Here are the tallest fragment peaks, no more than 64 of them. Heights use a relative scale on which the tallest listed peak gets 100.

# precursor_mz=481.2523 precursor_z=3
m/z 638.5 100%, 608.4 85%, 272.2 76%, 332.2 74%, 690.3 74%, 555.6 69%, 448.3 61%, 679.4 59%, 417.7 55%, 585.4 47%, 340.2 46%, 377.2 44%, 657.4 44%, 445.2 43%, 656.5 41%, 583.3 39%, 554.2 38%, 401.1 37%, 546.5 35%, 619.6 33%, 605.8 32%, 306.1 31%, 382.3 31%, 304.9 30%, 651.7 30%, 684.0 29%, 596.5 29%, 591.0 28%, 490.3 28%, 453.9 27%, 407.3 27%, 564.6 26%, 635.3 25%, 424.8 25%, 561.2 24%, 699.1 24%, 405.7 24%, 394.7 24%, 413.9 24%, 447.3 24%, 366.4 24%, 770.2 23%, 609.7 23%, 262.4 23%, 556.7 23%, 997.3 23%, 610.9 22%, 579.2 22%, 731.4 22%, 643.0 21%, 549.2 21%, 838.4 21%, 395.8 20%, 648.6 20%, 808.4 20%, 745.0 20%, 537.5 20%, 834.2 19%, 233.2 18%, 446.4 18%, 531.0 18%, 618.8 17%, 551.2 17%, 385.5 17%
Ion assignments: 332.2 [y3], 445.2 [y4], 608.4 [y5], 679.4 [y6], 340.2 [y6²⁺], 808.4 [y7], 555.6 [y10²⁺], 619.6 [y11²⁺], 382.3 [b6²⁺], 834.2 [b7], 417.7 [b7²⁺], 997.3 [b8], 648.6 [b11²⁺]
Proposed sequence: [Carbamidomethyl]-M[Oxidation]KETAEAYLGKK, probability 65%
Precursor neutral mass: 1440.735 Da

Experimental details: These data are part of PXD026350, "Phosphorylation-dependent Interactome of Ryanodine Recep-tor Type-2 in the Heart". Origin (species): Mus musculus. Conditions of this sample: material: heart ventricle lysate. Peptides were generated by digestion with trypsin. The measurements used LTQ Orbitrap Discovery as the mass spectrometer and CID for fragmentation. Fragments were measured at unit resolution, so match them within 0.5 m/z.